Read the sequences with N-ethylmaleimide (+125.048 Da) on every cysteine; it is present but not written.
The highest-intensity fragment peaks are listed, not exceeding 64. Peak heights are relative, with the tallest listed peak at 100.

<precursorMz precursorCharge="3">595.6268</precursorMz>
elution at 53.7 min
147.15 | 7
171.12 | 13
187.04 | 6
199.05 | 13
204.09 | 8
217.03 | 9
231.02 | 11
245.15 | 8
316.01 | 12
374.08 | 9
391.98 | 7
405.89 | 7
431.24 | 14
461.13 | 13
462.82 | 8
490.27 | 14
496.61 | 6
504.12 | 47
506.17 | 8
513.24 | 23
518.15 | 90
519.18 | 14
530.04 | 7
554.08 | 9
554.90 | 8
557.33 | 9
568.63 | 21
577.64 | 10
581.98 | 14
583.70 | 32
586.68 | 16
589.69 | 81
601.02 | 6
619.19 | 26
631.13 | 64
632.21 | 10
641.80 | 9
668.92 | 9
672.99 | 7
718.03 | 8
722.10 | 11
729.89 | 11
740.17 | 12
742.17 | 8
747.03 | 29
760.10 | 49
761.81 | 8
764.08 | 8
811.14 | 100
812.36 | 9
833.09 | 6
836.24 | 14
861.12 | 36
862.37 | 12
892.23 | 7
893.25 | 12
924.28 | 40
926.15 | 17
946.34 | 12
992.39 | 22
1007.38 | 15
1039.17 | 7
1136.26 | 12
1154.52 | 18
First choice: DSEHISAALTELGEQGK
Confidence in the match: 99%
Molecular formula: C74H121N21O30
Calculated monoisotopic mass: 1783.8588 Da
Precursor mass error: -0.1 ppm
Intensity explained: 65%
Backbone bonds with an ion: 12 of 16
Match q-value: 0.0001
Precursor neutral mass: 1783.859 Da
Order taken from the database: S2-I5, E14-Q15
Peaks accounted for: 147.15 [y1], 187.04 [y2-NH3], 204.09 [y2], 231.02 [y4++], 316.01 [y6++], 405.89 [b8++], 431.24 [y8++], 461.13 [y4], 462.82 [b9++], 504.12 [b10-H2O++], 513.24 [b10++], 518.15 [y5], 519.18 [y5 iso1], 554.08 [a5], 557.33 [y16+++], 568.63 [b11-H2O++], 577.64 [b11++], 581.98 [b5], 589.69 [parent-H2O+++], 631.13 [y6], 632.21 [y6 iso1], 668.92 [b6], 722.10 [b7-H2O], 740.17 [b7], 742.17 [y7-H2O], 760.10 [y7], 811.14 [b8], 861.12 [y8], 924.28 [b9], 1154.52 [b11]

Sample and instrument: The digesting enzyme was trypsin. Tandem mass spectra were obtained on Orbitrap Fusion Lumos by means of HCD fragmentation. Fragment m/z values are accurate only to about 0.5.